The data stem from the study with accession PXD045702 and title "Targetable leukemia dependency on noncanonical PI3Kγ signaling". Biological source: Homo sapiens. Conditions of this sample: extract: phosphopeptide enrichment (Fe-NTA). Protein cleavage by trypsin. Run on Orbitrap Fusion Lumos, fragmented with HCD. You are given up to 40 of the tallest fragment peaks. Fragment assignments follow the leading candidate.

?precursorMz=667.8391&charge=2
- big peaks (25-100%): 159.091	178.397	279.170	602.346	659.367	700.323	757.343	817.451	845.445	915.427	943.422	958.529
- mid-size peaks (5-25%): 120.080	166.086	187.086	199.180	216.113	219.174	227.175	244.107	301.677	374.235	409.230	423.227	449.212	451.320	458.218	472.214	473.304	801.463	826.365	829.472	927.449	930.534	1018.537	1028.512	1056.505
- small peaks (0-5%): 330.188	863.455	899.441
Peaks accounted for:
* 166.086 = y1 +F
* 279.170 = y2 +L
* 472.214 = b1 +[+304.2071]-S[+79.9663]
* 700.323 = b3 +VE
* 757.343 = b4 +G
* 943.422 = b5 +W
* 1056.505 = b6 +I
* 473.304 = b2-H3PO4
* 602.346 = b3-H3PO4
* 659.367 = b4-H3PO4
* 845.445 = b5-H3PO4
* 958.529 = b6-H3PO4
* 915.427 = a5
* 1028.512 = a6
* 199.180 = IL-CO internal
* 216.113 = GW-CO internal
* 227.175 = IL internal
* 244.107 = GW internal
* 120.080 = imm. F
* 159.091 = imm. W
Call: [+304.2071]-S[+79.9663]VEGWILF (prob. 0.99)
Mods: a TMTpro tag on the N-terminus and phosphorylation on S1
Chemical formula: C55[13C]7H93N10[15N]2O18P
Theoretical neutral mass: 1333.6644 Da
Mass error: -0.6 ppm
Matched intensity: 74%
Protein: RNA-binding protein 8A (RBM8A, Q9Y5S9)
Position in protein: 69-76
Measured neutral mass: 1333.664 Da
Specificity: one end was not made by the enzyme